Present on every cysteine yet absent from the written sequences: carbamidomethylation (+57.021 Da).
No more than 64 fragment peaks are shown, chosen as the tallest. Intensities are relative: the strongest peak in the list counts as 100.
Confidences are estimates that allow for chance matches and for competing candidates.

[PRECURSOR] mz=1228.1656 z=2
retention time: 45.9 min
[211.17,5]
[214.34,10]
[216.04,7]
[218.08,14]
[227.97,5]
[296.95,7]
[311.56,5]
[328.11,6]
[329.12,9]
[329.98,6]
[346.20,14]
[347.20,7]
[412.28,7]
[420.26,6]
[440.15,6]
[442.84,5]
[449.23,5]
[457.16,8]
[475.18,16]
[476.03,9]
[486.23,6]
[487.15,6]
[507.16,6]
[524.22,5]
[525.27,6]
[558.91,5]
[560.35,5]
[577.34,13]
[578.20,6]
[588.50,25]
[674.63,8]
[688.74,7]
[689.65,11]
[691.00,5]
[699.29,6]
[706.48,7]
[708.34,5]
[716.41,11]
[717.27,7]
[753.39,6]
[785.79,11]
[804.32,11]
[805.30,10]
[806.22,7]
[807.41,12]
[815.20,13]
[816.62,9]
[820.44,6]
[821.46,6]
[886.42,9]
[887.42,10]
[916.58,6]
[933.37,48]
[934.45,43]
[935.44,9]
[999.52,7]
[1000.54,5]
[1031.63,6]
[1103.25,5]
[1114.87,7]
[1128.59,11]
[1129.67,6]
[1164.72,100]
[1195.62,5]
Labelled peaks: 218.08 = y2, 346.20 = y3, 475.18 = y4, 716.41 = y6, 815.20 = y7, 886.42 = y8, 999.52 = y9, 227.97 = b2, 577.34 = b5, 804.32 = b7, 933.37 = b8, 328.11 = y3-H2O, 329.12 = y3-NH3, 457.16 = y4-H2O, 699.29 = y6-NH3, 211.17 = b2-NH3, 560.35 = b5-NH3, 420.26 = a4, 578.20 = b5 M+1, 1000.54 = y9 M+1
Best match: KVGYENLEPAQVQLAVQIEQAK, 0.99
Molecular formula: C109H179N29O35
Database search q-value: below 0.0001
From protein: Toxin YokI (yokI, O31998)
Residues: 264-285
Residues the ladder does not order: K1-V2, G3-E5, N6-L7, P9-Q13, Q17-I18, A21-K22

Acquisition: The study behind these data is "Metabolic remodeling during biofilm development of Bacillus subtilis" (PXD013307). The analysed material came from Bacillus subtilis subsp. subtilis NCIB 3610 = ATCC 6051 = DSM 10. Sample conditions: strain: NCIB 3610; material: pellicle biofilm cells; time: 28 h. The proteins underwent trypsin digestion. The fragments were produced by HCD. Fragment m/z values are accurate only to about 0.5.